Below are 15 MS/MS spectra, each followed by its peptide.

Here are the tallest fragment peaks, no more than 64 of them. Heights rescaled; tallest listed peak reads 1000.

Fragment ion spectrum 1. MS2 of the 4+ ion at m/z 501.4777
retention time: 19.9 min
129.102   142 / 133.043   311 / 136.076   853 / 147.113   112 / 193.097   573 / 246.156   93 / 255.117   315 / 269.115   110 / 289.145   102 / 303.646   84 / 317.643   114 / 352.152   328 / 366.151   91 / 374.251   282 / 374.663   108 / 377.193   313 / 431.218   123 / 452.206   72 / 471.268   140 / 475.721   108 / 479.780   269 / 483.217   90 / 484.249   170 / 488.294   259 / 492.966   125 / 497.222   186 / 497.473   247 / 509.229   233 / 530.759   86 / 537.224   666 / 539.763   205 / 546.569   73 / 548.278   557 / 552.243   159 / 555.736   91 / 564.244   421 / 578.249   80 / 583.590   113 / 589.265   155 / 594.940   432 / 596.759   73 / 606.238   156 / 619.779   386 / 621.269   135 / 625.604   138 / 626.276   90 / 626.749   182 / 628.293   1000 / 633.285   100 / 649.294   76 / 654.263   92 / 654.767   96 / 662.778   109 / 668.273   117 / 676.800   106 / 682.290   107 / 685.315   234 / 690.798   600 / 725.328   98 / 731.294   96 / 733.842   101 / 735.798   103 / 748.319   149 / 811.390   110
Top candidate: GYRC(cam)PNC(cam)QRC(cam)YNARK (secure)
PTMs: carbamidomethylation on C4, carbamidomethylation on C7 and carbamidomethylation on C10
Share of listed intensity explained: 63%
Protein: Longitudinals lacking protein, isoforms F/I/K/T-like isoform X4 (LOC113498135, A0A7E5VZX1)
Residues the ladder does not order: C10-Y11, A13-R14
Labelled peaks: 147.113 is y1, 374.251 is y3, 488.294 is y4, 811.390 is y6, 484.249 is y7^2+, 548.278 is y8^2+, 628.293 is y9^2+, 685.315 is y10^2+, 733.842 is y11^2+, 594.940 is y13^3+, 649.294 is y14^3+, 377.193 is b3, 537.224 is b4, 269.115 is b4^2+, 317.643 is b5^2+, 748.319 is b6, 374.663 is b6^2+, 596.759 is b9^2+, 129.102 is y1-H2O, 471.268 is y4-NH3, 539.763 is y8-NH3^2+, 619.779 is y9-NH3^2+, 676.800 is y10-NH3^2+, 725.328 is y11-NH3^2+, 731.294 is b6-NH3, 366.151 is b6-NH3^2+, 193.097 is a2, 509.229 is a4, 497.222 is parent-NH3^4+, 133.043 is Imm-C(cam), 136.076 is Imm-Y, 497.473 is parent-NH3^4+ M+1

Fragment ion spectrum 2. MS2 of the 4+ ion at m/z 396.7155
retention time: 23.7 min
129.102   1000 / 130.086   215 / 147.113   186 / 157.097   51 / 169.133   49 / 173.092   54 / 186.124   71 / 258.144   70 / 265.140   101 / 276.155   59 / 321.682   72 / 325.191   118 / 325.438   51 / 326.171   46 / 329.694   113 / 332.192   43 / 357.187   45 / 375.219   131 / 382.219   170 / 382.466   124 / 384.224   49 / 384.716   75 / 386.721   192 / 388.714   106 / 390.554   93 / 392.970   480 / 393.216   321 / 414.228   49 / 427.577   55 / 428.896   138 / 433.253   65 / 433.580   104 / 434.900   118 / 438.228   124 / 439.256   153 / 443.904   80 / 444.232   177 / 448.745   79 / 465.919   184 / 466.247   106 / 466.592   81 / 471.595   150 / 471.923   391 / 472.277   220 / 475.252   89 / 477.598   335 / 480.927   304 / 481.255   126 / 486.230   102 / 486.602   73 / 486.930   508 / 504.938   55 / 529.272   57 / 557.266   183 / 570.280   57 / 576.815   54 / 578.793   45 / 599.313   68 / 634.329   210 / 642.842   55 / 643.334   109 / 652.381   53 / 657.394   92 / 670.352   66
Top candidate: AEREALEQGKPVEK (secure)
PTMs: none
Share of listed intensity explained: 30%
Protein: Remodeling and spacing factor 1-like (LOC113497447, A0A7E5VXF6)
Residues the ladder does not order: E2-R3, E7-Q8, G9-K10
Labelled peaks: 147.113 is y1, 276.155 is y2, 375.219 is y3, 472.277 is y4, 657.394 is y6, 504.938 is y13^3+, 357.187 is b3, 486.230 is b4, 557.266 is b5, 670.352 is b6, 129.102 is y1-H2O, 130.086 is y1-NH3, 258.144 is y2-H2O, 384.224 is y7-H2O^2+, 384.716 is y7-NH3^2+, 448.745 is y8-H2O^2+, 173.092 is a2, 529.272 is a5

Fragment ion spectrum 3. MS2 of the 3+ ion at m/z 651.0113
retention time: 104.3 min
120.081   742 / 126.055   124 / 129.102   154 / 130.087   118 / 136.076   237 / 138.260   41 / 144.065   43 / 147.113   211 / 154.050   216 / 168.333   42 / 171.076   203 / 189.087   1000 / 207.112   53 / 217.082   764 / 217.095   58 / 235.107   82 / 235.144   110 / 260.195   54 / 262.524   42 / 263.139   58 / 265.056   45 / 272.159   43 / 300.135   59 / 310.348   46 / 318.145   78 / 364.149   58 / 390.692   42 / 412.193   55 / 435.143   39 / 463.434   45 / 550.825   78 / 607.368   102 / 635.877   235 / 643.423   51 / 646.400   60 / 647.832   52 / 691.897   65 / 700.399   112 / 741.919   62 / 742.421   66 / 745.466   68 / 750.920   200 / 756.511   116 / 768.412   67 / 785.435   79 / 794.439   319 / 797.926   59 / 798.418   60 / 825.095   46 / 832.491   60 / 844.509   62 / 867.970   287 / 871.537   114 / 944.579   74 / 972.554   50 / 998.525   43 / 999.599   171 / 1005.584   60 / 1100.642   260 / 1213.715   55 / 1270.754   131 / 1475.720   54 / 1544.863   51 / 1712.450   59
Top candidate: SEFSTEGLTQDLNRLLK (secure)
PTMs: none
Share of listed intensity explained: 70%
Protein: DNA mismatch repair protein Msh2 (LOC113498334, A0A7E5W1F4)
Residues the ladder does not order: S1-E2, N13-L15
Labelled peaks: 147.113 is y1, 260.195 is y2, 643.423 is y5, 756.511 is y6, 871.537 is y7, 999.599 is y8, 1100.642 is y9, 550.825 is y9^2+, 1213.715 is y10, 607.368 is y10^2+, 1270.754 is y11, 635.877 is y11^2+, 700.399 is y12^2+, 750.920 is y13^2+, 794.439 is y14^2+, 867.970 is y15^2+, 217.082 is b2, 364.149 is b3, 129.102 is y1-H2O, 130.087 is y1-NH3, 741.919 is y13-H2O^2+, 785.435 is y14-H2O^2+, 189.087 is a2, 207.112 is internal FS-CO, 217.095 is internal FS-H2O, 235.107 is internal FS, 272.159 is internal GLT, 120.081 is Imm-F, 742.421 is y13-H2O^2+ M+1

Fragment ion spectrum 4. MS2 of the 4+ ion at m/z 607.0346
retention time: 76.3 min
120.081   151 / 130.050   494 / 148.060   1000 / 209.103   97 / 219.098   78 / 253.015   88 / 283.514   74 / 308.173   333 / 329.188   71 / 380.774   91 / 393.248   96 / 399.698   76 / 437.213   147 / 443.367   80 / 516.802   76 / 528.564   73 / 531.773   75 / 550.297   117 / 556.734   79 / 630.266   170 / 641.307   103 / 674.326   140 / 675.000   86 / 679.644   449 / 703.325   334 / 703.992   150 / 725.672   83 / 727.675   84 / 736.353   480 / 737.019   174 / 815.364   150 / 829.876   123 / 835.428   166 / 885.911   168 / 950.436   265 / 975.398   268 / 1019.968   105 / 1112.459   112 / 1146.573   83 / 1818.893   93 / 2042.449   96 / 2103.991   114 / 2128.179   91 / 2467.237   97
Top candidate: VAHELADVLFHC(cam)SQARADADAE (probable)
PTMs: carbamidomethylation on C12
Share of listed intensity explained: 36%
Protein: Trithorax group protein osa (LOC113499557, A0A7E5W5B5)
Residues the ladder does not order: V1-H3, A6-V8, L9-D18, A19-D20
Labelled peaks: 148.060 is y1, 219.098 is y2, 308.173 is b3, 437.213 is b4, 550.297 is b5, 835.428 is b8, 674.326 is b18^3+, 130.050 is y1-H2O, 209.103 is internal AH, 120.081 is Imm-F

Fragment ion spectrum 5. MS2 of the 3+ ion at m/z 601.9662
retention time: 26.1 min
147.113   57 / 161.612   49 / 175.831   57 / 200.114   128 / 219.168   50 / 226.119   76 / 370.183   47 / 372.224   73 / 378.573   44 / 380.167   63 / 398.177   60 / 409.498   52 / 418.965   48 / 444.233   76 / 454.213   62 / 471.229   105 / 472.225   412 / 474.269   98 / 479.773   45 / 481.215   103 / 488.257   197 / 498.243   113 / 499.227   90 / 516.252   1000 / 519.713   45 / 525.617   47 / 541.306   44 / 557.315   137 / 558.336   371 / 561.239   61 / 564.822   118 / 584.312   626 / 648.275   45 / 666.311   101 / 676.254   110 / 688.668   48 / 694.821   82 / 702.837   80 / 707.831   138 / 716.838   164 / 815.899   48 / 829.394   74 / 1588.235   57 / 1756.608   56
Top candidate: DDRSSDSRTTPITPQK (probable)
PTMs: none
Share of listed intensity explained: 16%
Protein: Zinc finger protein 254-like (LOC113493017, A0A7E5VE95)
Residues the ladder does not order: D1-D6, S7-T10, P11-I12, P14-Q15
Labelled peaks: 147.113 is y1, 372.224 is y3, 564.822 is y10^2+, 676.254 is b6, 561.239 is b10^2+, 666.311 is b12^2+, 716.838 is b13^2+, 829.394 is b15^2+, 707.831 is b13-H2O^2+

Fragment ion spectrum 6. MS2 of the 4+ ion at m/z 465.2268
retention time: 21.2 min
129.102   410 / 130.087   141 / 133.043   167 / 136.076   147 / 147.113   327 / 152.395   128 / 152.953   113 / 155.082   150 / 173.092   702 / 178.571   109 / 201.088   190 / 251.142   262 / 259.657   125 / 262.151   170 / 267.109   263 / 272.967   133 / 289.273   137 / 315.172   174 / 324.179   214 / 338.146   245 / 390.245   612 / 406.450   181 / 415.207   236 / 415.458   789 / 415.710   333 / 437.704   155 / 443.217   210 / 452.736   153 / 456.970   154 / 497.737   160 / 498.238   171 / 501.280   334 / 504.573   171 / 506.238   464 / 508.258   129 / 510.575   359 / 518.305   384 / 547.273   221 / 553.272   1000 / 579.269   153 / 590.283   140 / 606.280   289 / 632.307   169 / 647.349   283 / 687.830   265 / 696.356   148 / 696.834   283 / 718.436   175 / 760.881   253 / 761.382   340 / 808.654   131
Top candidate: AEHEIRVC(cam)SEEQSRK (secure)
PTMs: carbamidomethylation on C8
Share of listed intensity explained: 55%
Residues the ladder does not order: A1-E2, I5-C8, S9-E10, S13-R14
Labelled peaks: 147.113 is y1, 390.245 is y3, 518.305 is y4, 259.657 is y4^2+, 647.349 is y5, 324.179 is y5^2+, 696.356 is y11^2+, 760.881 is y12^2+, 553.272 is y13^3+, 415.207 is y13^4+, 201.088 is b2, 338.146 is b3, 498.238 is b8^2+, 606.280 is b10^2+, 129.102 is y1-H2O, 130.087 is y1-NH3, 501.280 is y4-NH3, 251.142 is y4-NH3^2+, 315.172 is y5-H2O^2+, 173.092 is a2, 267.109 is internal EH, 133.043 is Imm-C(cam), 761.382 is y12^2+ M+1

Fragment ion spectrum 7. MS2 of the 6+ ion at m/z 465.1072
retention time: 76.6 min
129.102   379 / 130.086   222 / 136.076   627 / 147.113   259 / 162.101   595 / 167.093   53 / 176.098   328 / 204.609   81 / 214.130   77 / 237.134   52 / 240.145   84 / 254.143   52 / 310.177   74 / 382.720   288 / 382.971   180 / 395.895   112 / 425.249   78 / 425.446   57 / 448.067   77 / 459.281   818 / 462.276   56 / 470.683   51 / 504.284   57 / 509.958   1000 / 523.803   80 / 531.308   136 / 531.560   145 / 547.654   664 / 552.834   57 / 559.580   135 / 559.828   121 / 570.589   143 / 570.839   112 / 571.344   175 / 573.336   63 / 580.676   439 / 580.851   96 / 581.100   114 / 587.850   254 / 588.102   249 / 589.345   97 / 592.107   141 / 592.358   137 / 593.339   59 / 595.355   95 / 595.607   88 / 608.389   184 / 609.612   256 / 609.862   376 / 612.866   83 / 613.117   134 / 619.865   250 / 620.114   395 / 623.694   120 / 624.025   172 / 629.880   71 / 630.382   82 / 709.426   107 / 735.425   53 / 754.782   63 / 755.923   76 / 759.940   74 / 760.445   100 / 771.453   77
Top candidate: RGHGVLRVNGRPLDLVEPRLLQYK (probable)
PTMs: none
Share of listed intensity explained: 52%
Protein: Small ribosomal subunit protein uS9 (LOC113500369, A0A7E5W8Z9)
Residues the ladder does not order: R1-G2, L6-G10, R11-D14, P18-Q22
Labelled peaks: 147.113 is y1, 310.177 is y2, 459.281 is y7^2+, 573.336 is y9^2+, 629.880 is y10^2+, 760.445 is y19^3+, 214.130 is b2, 176.098 is b3^2+, 204.609 is b4^2+, 254.143 is b5^2+, 523.803 is b10^2+, 509.958 is b14^3+, 547.654 is b15^3+, 580.676 is b16^3+, 623.694 is b17^3+, 129.102 is y1-H2O, 130.086 is y1-NH3, 735.425 is y12-NH3^2+, 167.093 is b3-H2O^2+, 593.339 is b11-NH3^2+, 755.923 is b14-NH3^2+, 608.389 is internal PRLLQ, 771.453 is internal PRLLQY, 136.076 is Imm-Y, 624.025 is b17^3+ M+1, 630.382 is y10^2+ M+1

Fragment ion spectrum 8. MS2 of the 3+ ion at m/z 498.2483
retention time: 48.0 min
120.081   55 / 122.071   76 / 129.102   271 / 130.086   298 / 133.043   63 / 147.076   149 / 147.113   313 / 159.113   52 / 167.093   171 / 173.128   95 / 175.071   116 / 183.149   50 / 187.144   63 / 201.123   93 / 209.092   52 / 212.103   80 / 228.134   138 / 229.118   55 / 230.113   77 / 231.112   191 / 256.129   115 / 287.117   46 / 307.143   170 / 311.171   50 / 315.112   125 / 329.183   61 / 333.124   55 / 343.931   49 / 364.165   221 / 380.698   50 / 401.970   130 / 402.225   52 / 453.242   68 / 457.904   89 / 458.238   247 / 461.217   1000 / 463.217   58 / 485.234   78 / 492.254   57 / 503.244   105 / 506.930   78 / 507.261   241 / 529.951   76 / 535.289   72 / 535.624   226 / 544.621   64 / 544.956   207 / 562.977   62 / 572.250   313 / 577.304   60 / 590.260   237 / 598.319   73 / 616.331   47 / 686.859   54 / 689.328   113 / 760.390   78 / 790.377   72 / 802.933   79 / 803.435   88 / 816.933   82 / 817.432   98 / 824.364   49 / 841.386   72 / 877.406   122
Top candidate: SSVQTLSTVEPGC(cam)K (secure)
PTMs: carbamidomethylation on C13
Share of listed intensity explained: 61%
Protein: Ankyrin repeat domain-containing protein 17 isoform X1 (LOC113496677, A0A7E5VUF2)
Residues the ladder does not order: V3-T5
Labelled peaks: 147.113 is y1, 307.143 is y2, 364.165 is y3, 461.217 is y4, 231.112 is y4^2+, 590.260 is y5, 689.328 is y6, 790.377 is y7, 877.406 is y8, 175.071 is b2, 503.244 is b5, 616.331 is b6, 129.102 is y1-H2O, 130.086 is y1-NH3, 572.250 is y5-H2O, 287.117 is y5-NH3^2+, 256.129 is b3-H2O, 485.234 is b5-H2O, 598.319 is b6-H2O, 147.076 is a2, 173.128 is internal LS-CO, 201.123 is internal LS, 212.103 is internal QT-H2O, 228.134 is internal VQ, 229.118 is internal VE, 230.113 is internal QT, 311.171 is internal VQT-H2O, 315.112 is internal PGC(cam), 329.183 is internal VQT, 133.043 is Imm-C(cam)

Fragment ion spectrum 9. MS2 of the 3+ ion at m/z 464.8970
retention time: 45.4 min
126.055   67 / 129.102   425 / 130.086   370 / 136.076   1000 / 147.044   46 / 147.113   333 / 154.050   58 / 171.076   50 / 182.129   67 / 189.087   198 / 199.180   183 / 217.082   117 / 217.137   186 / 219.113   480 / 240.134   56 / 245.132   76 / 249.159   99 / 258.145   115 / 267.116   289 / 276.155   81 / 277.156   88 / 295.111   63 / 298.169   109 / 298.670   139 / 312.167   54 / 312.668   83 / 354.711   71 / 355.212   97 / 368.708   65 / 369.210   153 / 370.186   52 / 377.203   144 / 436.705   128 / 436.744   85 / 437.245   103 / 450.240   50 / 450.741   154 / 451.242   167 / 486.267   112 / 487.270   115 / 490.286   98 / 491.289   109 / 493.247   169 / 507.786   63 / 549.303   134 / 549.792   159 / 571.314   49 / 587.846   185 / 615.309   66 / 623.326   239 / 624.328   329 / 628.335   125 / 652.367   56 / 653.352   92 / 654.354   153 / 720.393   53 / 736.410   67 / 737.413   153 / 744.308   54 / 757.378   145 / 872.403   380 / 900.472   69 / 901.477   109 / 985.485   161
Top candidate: YMIIDEGHRMK (secure)
PTMs: none
Share of listed intensity explained: 41%
Protein: ATP-dependent helicase brm (LOC113492515, A0A7E5VBY5)
Residues the ladder does not order: H8-M10
Labelled peaks: 147.113 is y1, 571.314 is y4, 628.335 is y5, 757.378 is y6, 872.403 is y7, 436.705 is y7^2+, 985.485 is y8, 493.247 is y8^2+, 549.792 is y9^2+, 615.309 is y10^2+, 295.111 is b2, 129.102 is y1-H2O, 130.086 is y1-NH3, 370.186 is y6-H2O^2+, 267.116 is a2, 136.076 is Imm-Y

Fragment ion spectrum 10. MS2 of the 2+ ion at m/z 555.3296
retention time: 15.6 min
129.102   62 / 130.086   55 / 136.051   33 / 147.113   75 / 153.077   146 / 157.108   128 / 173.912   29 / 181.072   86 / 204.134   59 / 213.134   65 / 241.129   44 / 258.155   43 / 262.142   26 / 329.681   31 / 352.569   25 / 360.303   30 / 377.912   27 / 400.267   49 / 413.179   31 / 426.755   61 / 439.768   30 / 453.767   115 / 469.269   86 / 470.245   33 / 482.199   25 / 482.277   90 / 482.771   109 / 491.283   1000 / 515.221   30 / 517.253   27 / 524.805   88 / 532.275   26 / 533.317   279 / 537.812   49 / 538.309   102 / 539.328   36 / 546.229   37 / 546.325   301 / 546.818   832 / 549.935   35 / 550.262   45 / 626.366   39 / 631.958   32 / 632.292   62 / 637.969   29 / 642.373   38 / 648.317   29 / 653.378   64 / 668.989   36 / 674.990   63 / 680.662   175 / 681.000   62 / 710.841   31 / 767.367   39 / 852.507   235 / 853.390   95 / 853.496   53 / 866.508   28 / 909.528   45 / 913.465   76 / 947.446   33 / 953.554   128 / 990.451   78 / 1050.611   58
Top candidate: RTPIAGGPRGK (secure)
PTMs: none
Share of listed intensity explained: 37%
Protein: Large ribosomal subunit protein eL33 (LOC113493012, A0A7E5VE68)
Residues the ladder does not order: P3-I4, P8-R9
Labelled peaks: 147.113 is y1, 204.134 is y2, 642.373 is y7, 852.507 is y9, 426.755 is y9^2+, 953.554 is y10, 258.155 is b2, 539.328 is b5, 653.378 is b7, 453.767 is b9^2+, 482.277 is b10^2+, 129.102 is y1-H2O, 130.086 is y1-NH3, 241.129 is b2-NH3, 546.325 is parent-H2O^2+, 546.818 is parent-NH3^2+

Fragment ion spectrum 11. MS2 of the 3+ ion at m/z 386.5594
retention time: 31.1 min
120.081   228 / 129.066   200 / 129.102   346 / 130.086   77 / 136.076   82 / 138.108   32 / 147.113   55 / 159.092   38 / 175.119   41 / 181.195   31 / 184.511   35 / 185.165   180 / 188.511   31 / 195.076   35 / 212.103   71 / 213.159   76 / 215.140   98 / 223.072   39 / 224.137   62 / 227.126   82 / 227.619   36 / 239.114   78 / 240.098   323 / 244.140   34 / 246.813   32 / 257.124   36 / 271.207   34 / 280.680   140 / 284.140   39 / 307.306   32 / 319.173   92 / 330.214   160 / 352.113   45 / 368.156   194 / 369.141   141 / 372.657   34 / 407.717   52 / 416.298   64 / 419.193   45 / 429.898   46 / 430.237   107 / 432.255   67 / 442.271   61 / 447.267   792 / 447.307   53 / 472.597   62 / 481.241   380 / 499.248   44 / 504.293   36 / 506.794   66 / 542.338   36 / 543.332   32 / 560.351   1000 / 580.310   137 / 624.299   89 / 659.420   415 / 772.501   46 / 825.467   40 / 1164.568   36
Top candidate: QQEIVISRGK (secure)
PTMs: none
Share of listed intensity explained: 71%
Protein: Splicing factor 3B subunit 3 (LOC113496785, A0A7E5VUV2)
Residues the ladder does not order: S7-G9
Labelled peaks: 147.113 is y1, 447.267 is y4, 224.137 is y4^2+, 560.351 is y5, 280.680 is y5^2+, 659.420 is y6, 330.214 is y6^2+, 772.501 is y7, 257.124 is b2, 499.248 is b4, 129.102 is y1-H2O, 130.086 is y1-NH3, 430.237 is y4-NH3, 542.338 is y5-H2O, 442.271 is y8-H2O^2+, 506.794 is y9-NH3^2+, 239.114 is b2-H2O, 240.098 is b2-NH3, 368.156 is b3-H2O, 369.141 is b3-NH3, 481.241 is b4-H2O, 580.310 is b5-H2O, 185.165 is internal IV-CO, 213.159 is internal IV, 244.140 is internal SR

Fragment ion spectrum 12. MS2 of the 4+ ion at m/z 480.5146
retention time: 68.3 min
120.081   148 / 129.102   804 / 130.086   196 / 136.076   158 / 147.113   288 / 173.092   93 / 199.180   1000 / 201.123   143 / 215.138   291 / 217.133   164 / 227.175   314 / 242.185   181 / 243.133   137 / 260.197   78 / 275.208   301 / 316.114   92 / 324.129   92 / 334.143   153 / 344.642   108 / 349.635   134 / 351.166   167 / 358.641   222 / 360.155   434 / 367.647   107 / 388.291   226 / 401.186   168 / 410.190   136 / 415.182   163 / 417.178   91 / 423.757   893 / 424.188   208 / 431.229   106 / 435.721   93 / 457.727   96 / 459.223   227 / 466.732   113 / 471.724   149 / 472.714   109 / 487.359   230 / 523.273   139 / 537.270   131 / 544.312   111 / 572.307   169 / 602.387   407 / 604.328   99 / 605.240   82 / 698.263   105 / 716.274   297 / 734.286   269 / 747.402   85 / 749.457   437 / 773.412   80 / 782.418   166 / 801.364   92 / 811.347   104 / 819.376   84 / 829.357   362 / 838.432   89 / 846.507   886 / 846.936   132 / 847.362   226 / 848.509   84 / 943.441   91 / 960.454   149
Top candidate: ILEADHHGSIPFDVLKK (secure)
PTMs: none
Share of listed intensity explained: 64%
Residues the ladder does not order: A4-S9
Labelled peaks: 147.113 is y1, 275.208 is y2, 388.291 is y3, 487.359 is y4, 602.387 is y5, 749.457 is y6, 846.507 is y7, 423.757 is y7^2+, 782.418 is y14^2+, 846.936 is y15^2+, 227.175 is b2, 960.454 is b9, 537.270 is b10^2+, 129.102 is y1-H2O, 130.086 is y1-NH3, 773.412 is y14-H2O^2+, 838.432 is y15-NH3^2+, 471.724 is b9-H2O^2+, 199.180 is a2, 201.123 is internal SI, 215.138 is internal LE-CO, 242.185 is internal LK, 243.133 is internal LE, 316.114 is internal EAD, 324.129 is internal ADH, 360.155 is internal PFD, 459.223 is internal PFDV, 572.307 is internal PFDVL, 120.081 is Imm-F

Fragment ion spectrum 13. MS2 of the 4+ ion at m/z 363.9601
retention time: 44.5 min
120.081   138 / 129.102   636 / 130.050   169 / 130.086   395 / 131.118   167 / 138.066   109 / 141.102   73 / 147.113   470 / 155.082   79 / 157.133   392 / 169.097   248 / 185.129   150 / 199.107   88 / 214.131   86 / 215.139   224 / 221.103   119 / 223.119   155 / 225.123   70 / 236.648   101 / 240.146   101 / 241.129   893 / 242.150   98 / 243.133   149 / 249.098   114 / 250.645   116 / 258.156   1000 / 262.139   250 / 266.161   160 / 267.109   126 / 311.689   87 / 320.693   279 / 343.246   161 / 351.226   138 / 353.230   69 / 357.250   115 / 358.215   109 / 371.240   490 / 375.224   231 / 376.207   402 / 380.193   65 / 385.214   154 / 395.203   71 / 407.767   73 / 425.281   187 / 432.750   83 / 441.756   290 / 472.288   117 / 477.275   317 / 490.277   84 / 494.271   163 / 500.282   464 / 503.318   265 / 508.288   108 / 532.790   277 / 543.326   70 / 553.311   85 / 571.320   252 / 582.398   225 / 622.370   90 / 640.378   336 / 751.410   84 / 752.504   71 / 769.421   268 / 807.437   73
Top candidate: TRLEALEHKLDK (secure)
PTMs: none
Share of listed intensity explained: 80%
Protein: Enhancer of mRNA-decapping protein 4 isoform X1 (LOC113501101, A0A7E5WB31)
Residues the ladder does not order: T1-R2
Labelled peaks: 147.113 is y1, 262.139 is y2, 375.224 is y3, 503.318 is y4, 640.378 is y5, 320.693 is y5^2+, 214.131 is y5^3+, 769.421 is y6, 385.214 is y6^2+, 441.756 is y7^2+, 477.275 is y8^2+, 258.156 is b2, 371.240 is b3, 500.282 is b4, 250.645 is b4^2+, 571.320 is b5, 129.102 is y1-H2O, 130.086 is y1-NH3, 622.370 is y5-H2O, 311.689 is y5-H2O^2+, 751.410 is y6-H2O, 376.207 is y6-H2O^2+, 432.750 is y7-H2O^2+, 532.790 is y9-H2O^2+, 240.146 is b2-H2O, 241.129 is b2-NH3, 353.230 is b3-H2O, 553.311 is b5-H2O, 343.246 is a3, 472.288 is a4, 543.326 is a5, 157.133 is internal AL-CO, 185.129 is internal AL, 215.139 is internal LE-CO, 225.123 is internal LE-H2O, 243.133 is internal LE, 249.098 is internal EH-H2O, 266.161 is internal HK, 267.109 is internal EH, 380.193 is internal LEH, 395.203 is internal EHK, 494.271 is internal HKLD, 508.288 is internal LEHK

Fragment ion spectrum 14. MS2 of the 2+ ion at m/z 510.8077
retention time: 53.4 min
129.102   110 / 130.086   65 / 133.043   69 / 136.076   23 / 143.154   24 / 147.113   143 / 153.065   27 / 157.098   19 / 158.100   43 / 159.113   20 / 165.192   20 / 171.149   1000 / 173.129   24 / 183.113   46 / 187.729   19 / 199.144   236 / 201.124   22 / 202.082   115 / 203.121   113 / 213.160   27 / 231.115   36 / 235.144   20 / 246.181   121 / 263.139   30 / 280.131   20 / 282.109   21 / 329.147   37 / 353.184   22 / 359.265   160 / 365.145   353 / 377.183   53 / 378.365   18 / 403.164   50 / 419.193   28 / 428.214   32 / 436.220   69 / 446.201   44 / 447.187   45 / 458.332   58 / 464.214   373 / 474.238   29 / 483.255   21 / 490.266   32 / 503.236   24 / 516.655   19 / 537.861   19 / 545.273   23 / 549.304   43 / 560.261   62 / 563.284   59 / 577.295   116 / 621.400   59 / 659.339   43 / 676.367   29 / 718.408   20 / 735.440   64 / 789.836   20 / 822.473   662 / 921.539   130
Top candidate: VVSNYVIVK (secure)
PTMs: none
Share of listed intensity explained: 75%
Protein: Uncharacterized protein LOC113501131 (LOC113501131, A0A7E5WC35)
Residues the ladder does not order: none
Labelled peaks: 147.113 is y1, 246.181 is y2, 359.265 is y3, 458.332 is y4, 621.400 is y5, 735.440 is y6, 822.473 is y7, 921.539 is y8, 199.144 is b2, 563.284 is b5, 129.102 is y1-H2O, 130.086 is y1-NH3, 718.408 is y6-NH3, 545.273 is b5-H2O, 171.149 is a2, 202.082 is internal SN, 213.160 is internal VI, 235.144 is internal YV-CO, 263.139 is internal YV, 365.145 is internal SNY, 377.183 is internal NYV, 464.214 is internal VSNY, 490.266 is internal NYVI, 136.076 is Imm-Y

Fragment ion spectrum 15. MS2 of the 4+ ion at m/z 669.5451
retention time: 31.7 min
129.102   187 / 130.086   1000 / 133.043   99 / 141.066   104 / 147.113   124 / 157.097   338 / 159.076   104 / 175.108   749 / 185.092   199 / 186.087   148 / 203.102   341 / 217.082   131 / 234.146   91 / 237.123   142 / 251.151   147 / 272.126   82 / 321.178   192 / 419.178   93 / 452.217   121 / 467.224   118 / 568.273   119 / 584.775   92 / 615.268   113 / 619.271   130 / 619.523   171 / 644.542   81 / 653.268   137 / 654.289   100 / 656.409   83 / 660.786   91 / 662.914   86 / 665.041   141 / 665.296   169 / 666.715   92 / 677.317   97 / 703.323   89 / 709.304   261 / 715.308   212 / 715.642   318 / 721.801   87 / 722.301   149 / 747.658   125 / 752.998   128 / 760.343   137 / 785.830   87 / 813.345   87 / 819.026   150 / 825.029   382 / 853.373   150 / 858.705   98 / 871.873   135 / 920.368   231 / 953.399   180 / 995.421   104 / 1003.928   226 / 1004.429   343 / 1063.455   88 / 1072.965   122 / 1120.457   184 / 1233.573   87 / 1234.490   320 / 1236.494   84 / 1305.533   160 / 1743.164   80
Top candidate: TTSEIHTYTAQHANAEC(cam)GNHMSSK (secure)
PTMs: carbamidomethylation on C17
Share of listed intensity explained: 74%
Protein: CLIP-associating protein isoform X1 (LOC113500354, A0A7E5W8E6)
Residues the ladder does not order: S3-E4, T9-A10, A15-E16, N19-H20
Labelled peaks: 147.113 is y1, 234.146 is y2, 321.178 is y3, 452.217 is y4, 703.323 is y6, 760.343 is y7, 920.368 is y8, 1120.457 is y10, 1234.490 is y11, 1305.533 is y12, 653.268 is y12^2+, 721.801 is y13^2+, 785.830 is y14^2+, 871.873 is y16^2+, 953.399 is y17^2+, 1003.928 is y18^2+, 715.308 is y19^3+, 752.998 is y20^3+, 825.029 is y22^3+, 858.705 is y23^3+, 203.102 is b2, 419.178 is b4, 467.224 is b8^2+, 1233.573 is b11, 129.102 is y1-H2O, 130.086 is y1-NH3, 995.421 is y18-NH3^2+, 1063.455 is y19-H2O^2+, 185.092 is b2-H2O, 272.126 is b3-H2O, 677.317 is b12-NH3^2+, 175.108 is a2, 665.041 is parent-H2O^4+, 665.296 is parent-NH3^4+, 186.087 is internal AN, 217.082 is internal SE, 251.151 is internal IH, 133.043 is Imm-C(cam), 715.642 is y19^3+ M+1, 722.301 is y13^2+ M+1, 1004.429 is y18^2+ M+1

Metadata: Sample: Trichoplusia ni. Experimental condition: strain: High Five cells; material: purified recombinant human UBR4/KCMF1/CALM1 complex with copurified insect proteins; extract: HisTrap affinity and size-exclusion purification. Digested with trypsin. Run on Orbitrap Exploris 480, fragmented with HCD.